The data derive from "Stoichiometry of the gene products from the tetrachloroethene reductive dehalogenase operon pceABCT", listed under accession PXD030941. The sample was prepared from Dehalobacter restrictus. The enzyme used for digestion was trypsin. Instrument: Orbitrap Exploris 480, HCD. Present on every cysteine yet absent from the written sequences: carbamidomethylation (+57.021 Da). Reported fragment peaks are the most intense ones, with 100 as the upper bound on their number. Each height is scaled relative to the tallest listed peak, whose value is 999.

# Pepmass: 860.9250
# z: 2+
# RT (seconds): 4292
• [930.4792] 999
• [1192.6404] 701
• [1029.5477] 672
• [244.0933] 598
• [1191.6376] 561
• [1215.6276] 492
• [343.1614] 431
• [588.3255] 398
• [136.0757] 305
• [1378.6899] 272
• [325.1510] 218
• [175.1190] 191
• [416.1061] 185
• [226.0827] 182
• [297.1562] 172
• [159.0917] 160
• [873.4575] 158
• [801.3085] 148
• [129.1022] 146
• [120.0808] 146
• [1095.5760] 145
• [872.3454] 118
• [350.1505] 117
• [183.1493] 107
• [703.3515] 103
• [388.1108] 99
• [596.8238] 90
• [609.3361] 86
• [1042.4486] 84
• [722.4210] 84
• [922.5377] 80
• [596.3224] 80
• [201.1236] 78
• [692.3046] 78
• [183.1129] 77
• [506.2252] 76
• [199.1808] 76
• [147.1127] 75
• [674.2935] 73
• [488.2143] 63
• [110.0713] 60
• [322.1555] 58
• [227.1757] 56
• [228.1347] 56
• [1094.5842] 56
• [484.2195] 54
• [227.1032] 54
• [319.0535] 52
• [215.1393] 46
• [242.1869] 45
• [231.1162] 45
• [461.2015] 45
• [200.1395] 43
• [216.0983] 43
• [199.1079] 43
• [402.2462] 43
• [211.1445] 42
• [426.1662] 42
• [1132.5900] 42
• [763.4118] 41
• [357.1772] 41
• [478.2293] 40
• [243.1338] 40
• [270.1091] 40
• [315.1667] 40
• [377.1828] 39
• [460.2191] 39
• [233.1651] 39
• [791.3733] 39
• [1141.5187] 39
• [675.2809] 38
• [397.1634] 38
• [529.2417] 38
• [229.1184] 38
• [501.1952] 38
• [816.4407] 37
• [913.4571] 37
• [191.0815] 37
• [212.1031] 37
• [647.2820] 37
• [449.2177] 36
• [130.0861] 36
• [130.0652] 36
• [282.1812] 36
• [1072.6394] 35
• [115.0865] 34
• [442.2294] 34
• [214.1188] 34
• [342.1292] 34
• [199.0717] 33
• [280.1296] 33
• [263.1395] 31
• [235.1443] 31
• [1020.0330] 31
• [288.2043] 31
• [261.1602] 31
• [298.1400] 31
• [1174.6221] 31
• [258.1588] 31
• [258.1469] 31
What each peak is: imm. Y (136.08); imm. W (159.09); y1 (175.12); internal-NI-CO (200.14); internal-ID-CO (201.12); internal-NV (214.12); a2 (216.10); b2-H2O (226.08); internal-NI (228.13); internal-ID (229.12); internal-VY-CO (235.14); b2 (244.09); internal-VY (263.14); y2 (288.20); a3 (315.17); internal-YW-CO (322.16); b3-H2O (325.15); b3 (343.16); internal-YW (350.15); internal-NVY (377.18); y3 (402.25); internal-VYW (449.22); a4 (478.23); b4-H2O (488.21); b4 (506.23); internal-IDWN (529.24); y4 (588.33); b5-H2O (674.29); b5-NH3 (675.28); b5 (692.30); y5 (703.35); b6 (791.37); y6 (816.44); y7 (873.46); y8-NH3 (913.46); y8 (930.48); y9 (1029.55); y10 (1215.63); y11 (1378.69)
Proposed sequence: ENVYWVGGIDWNIR [99%]
Calculated mass: 1719.8369 Da | Precursor mass error: -0.8 ppm | Backbone bonds with an ion: 12 of 13 | Protein match: MBL fold metallo-hydrolase (GQ588_04805, A0A857DI53)